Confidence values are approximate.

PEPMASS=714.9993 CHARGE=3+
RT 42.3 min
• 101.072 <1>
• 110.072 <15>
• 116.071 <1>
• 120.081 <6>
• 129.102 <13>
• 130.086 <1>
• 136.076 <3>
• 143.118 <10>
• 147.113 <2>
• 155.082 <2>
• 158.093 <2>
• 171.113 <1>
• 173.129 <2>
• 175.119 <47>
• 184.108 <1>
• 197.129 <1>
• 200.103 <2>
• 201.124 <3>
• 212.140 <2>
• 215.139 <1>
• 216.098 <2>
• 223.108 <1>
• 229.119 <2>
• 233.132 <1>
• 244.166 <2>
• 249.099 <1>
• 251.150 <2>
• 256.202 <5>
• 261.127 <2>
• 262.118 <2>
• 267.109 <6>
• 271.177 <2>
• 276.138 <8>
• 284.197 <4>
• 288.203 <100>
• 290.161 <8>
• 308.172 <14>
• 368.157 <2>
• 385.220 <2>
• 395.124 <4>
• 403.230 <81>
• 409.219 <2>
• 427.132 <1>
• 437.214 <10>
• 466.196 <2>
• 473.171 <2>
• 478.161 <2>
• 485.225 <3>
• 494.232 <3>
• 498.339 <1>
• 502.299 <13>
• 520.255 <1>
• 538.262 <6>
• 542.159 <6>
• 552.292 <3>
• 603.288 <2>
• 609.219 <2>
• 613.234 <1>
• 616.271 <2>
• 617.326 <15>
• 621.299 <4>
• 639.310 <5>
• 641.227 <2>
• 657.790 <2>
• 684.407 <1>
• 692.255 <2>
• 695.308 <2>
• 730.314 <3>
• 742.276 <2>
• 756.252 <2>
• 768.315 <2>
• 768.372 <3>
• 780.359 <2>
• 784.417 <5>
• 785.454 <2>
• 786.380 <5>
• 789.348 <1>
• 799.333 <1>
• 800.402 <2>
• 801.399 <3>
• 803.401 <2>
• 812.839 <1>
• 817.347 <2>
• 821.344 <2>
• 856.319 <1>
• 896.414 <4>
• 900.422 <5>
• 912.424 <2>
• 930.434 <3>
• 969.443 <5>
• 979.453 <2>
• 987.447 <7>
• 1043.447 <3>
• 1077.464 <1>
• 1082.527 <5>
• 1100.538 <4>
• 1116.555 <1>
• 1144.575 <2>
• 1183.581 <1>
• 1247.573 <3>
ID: GIHETTFNSIM(+15.99)KC(+47.98)DVDIR, probability 0.65
Observed mass: 2141.976 Da
Fragment ions: 110.072 [Imm-H], 120.081 [Imm-F], 143.118 [a2], 158.093 [y1-NH3], 171.113 [b2], 173.129 [SI-CO internal], 175.119 [y1], 201.124 [SI internal], 229.119 [DI internal], 233.132 [IM(+15.99)-CO internal], 249.099 [HE-H2O internal], 251.150 [IH internal], 261.127 [IM(+15.99) internal], 262.118 [FN internal], 267.109 [HE internal], 271.177 [y2-NH3], 276.138 [M(+15.99)K internal], 288.203 [y2], 290.161 [b3-H2O], 308.172 [b3], 368.157 [HET internal], 385.220 [y3-H2O], 395.124 [KC(+47.98)D internal], 403.230 [y3], 409.219 [a4], 427.132 [M(+15.99)KC(+47.98) internal], 437.214 [b4], 485.225 [b9-H2O²⁺], 494.232 [b9²⁺], 502.299 [y4], 520.255 [b5-H2O], 538.262 [b5], 542.159 [M(+15.99)KC(+47.98)D internal], 617.326 [y5], 621.299 [b6-H2O], 639.310 [b6], 768.315 [y6], 768.372 [b7-H2O], 786.380 [b7], 812.839 [b14-NH3²⁺], 821.344 [b14²⁺], 896.414 [y7], 900.422 [b8], 969.443 [b9-H2O], 979.453 [y8-CH4SO], 987.447 [b9], 1043.447 [y8], 1082.527 [b10-H2O], 1100.538 [b10], 1183.581 [b11-CH4SO], 1247.573 [b11]

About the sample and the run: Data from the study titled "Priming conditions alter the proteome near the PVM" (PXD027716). The sample material stems from Mus musculus. Conditions of this sample: strain: T. gondii ME49 expressing GFP and luciferase; material: bone marrow-derived dendritic cells; treatment: Toxoplasma gondii infection; time: 2 h post-infection. The peptides come from proteins digested with trypsin. Recorded with HCD fragmentation (instrument: Q Exactive HF).